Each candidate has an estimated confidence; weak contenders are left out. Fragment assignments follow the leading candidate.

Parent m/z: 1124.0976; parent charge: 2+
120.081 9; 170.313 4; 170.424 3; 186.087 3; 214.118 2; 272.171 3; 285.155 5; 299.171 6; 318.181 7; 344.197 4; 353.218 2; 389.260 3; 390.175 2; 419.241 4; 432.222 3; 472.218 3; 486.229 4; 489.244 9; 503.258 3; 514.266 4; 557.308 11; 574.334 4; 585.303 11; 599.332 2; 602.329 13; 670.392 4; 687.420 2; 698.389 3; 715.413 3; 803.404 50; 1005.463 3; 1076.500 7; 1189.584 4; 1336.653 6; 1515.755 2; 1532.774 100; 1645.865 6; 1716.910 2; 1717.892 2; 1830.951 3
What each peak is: 272.171 -> y2+ +PR, 419.241 -> y3+ +F, 803.404 -> y7+, 1005.463 -> y9+ +SD, 1076.500 -> y10+ +A, 1189.584 -> y11+ +I, 1336.653 -> y12+ +F, 1532.774 -> y14+ +PV, 1645.865 -> y15+ +I, 1716.910 -> y16+ +A, 1830.951 -> y17+ +N, 318.181 -> b3+ +IGF, 602.329 -> b6+ +VNA, 715.413 -> b7+ +I, 1515.755 -> y14-NH3+, 514.266 -> b5-NH3+, 585.303 -> b6-NH3+, 698.389 -> b7-NH3+, 574.334 -> a6+, 687.420 -> a7+, 186.087 -> NA internal, 214.118 -> VN internal, 285.155 -> VNA internal, 299.171 -> NAI internal, 344.197 -> PVF internal, 432.222 -> FVNA internal, 120.081 -> immonium F
Ranking:
  IGFVNAIPVFIASDPTGEFPR: 99%
Mods: none; Formula: C106H159N25O29; Explained intensity: 83%; Neutral mass: 2246.181 Da; Stretches of unproven order: I1-F3, P8-V9, S13-D14, P15-E18, P20-R21

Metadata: Conditions of this sample: organism: Metallosphaera javensis; material: whole cells; treatment: none (host monoculture). The proteins were cleaved with trypsin. The measurements used Orbitrap Exploris 480 as the mass spectrometer and HCD for fragmentation.